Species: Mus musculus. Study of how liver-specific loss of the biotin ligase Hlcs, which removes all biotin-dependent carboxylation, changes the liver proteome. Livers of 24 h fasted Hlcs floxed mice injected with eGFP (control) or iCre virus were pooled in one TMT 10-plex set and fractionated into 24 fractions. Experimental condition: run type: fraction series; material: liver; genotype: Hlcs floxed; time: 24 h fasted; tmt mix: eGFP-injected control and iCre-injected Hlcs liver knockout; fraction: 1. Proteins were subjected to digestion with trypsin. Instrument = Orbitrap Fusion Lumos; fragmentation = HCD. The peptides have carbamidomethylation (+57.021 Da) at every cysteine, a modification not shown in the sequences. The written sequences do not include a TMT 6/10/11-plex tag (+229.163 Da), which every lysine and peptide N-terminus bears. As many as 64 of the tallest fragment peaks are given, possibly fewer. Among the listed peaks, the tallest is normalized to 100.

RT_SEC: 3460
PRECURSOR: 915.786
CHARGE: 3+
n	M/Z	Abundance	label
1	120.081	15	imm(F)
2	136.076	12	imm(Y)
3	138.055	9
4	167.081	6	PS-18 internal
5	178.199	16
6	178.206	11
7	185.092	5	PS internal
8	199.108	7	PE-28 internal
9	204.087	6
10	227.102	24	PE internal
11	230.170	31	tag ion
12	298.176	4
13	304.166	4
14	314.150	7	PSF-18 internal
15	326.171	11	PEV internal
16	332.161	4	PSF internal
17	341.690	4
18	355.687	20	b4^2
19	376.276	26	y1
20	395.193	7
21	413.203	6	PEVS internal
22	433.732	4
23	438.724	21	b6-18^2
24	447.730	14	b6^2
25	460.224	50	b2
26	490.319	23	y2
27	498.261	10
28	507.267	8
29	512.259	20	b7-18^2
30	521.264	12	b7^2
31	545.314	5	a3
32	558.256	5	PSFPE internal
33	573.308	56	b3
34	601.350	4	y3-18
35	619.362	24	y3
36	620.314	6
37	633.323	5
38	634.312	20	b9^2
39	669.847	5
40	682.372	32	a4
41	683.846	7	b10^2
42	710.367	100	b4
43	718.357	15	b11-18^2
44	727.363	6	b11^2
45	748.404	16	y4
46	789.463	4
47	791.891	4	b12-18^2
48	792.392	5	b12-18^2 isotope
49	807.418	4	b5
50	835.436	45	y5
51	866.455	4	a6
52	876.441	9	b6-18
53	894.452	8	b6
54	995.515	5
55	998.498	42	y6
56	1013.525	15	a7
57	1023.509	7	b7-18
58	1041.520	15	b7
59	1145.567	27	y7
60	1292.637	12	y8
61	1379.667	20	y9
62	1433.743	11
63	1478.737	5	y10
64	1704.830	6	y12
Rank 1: DDLHPSFPEVSFFYSEENK
Conf.: almost certain
Chemical formula: C121[13C]8H183N25[15N]2O39 | Calculated monoisotopic mass: 2744.3376 Da | Bond coverage: 16 of 18 | Measured neutral mass: 2744.336 Da